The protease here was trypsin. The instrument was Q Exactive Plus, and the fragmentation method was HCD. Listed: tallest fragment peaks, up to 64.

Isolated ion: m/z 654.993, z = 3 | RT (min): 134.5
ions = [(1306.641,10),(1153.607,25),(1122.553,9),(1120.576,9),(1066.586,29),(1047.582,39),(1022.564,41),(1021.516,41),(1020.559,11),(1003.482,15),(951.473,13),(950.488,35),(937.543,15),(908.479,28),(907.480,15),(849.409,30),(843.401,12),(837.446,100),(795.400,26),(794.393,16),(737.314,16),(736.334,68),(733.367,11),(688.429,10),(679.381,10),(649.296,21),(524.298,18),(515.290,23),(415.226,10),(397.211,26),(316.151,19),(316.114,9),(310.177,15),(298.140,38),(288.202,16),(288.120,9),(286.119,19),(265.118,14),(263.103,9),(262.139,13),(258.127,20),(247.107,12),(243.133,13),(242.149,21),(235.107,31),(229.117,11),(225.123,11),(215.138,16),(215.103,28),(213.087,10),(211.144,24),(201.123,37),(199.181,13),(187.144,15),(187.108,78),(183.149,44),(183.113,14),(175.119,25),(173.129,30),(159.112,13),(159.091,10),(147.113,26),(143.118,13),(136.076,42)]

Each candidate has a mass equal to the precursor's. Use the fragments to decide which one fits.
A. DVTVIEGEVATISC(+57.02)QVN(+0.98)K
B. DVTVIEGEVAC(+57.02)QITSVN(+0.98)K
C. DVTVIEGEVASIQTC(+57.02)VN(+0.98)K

DVTVIEGEVATISC(+57.02)QVN(+0.98)K, labeled A. Matching the b and y ions to the spectrum gives 12 for A, 9 for B and 9 for C.

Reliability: high
Peak labels: y1 (147.113), a2 (187.108), b2 (215.103), y2 (262.139), b3-H2O (298.140), internal EGE (316.114), b3 (316.151), b4-H2O (397.211), b4 (415.226), y5 (649.296), y6 (736.334), b8 (843.401), y7 (849.409), y9-H2O (1003.482), y9 (1021.516), y10 (1120.576), y12 (1306.641)